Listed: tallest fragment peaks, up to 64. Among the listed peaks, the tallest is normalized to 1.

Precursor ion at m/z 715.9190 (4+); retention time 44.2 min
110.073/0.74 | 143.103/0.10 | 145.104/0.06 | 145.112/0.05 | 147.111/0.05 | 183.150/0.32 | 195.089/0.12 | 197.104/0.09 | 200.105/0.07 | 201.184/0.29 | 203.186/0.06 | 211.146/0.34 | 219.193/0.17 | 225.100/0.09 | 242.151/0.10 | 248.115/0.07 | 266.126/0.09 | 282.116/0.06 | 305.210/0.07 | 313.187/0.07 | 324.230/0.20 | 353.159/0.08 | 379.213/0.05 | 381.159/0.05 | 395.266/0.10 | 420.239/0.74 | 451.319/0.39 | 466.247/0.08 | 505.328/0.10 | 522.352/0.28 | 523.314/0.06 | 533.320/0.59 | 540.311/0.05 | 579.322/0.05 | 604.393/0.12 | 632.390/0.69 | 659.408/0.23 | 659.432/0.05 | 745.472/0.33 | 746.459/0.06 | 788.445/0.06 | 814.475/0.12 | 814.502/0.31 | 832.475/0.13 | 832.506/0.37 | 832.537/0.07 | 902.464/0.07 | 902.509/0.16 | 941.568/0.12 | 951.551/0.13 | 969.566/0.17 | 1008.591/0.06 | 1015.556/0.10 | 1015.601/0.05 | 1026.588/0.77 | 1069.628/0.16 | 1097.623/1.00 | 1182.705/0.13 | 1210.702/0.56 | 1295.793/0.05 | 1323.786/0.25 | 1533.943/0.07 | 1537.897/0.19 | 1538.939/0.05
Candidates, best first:
  [iTRAQ8plex]-DLVLSHGALIPLLAQLNEHAK[iTRAQ8plex]	moderate
  [iTRAQ8plex]-DLVLSHGALLPLLAQLNEHAK[iTRAQ8plex]	very weak
Fragment ions for the first candidate:
m/z 110.073: immonium H
m/z 195.089: internal HG
m/z 200.105: internal AQ
m/z 242.151: internal QL
m/z 266.126: internal HGA
m/z 305.210: tag ion
m/z 313.187: internal LAQ
m/z 324.230: internal LIP
m/z 395.266: internal ALIP
m/z 420.239: b1
m/z 451.319: y1
m/z 505.328: a2
m/z 522.352: y2
m/z 533.320: b2
m/z 540.311: b8-H2O 2+
m/z 604.393: a3
m/z 632.390: b3
m/z 659.408: y3
m/z 745.472: b4
m/z 788.445: y4
m/z 814.502: y20 3+
m/z 832.506: b5
m/z 902.509: y5
m/z 941.568: a6
m/z 951.551: b6-H2O
m/z 969.566: b6
m/z 1008.591: b7-H2O
m/z 1015.601: y6
m/z 1026.588: b7
m/z 1069.628: a8
m/z 1097.623: b8
m/z 1182.705: a9
m/z 1210.702: b9
m/z 1295.793: a10
m/z 1323.786: b10
m/z 1533.943: b12
m/z 1537.897: y11

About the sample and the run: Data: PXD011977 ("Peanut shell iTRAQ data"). The sample was prepared from Arachis hypogaea. Recorded for this sample: run type: fraction series; material: shell; extract: high-pH reversed-phase peptide fraction; itraq channels: mixed treatment conditions. enzyme=trypsin. Instrument: TripleTOF 5600.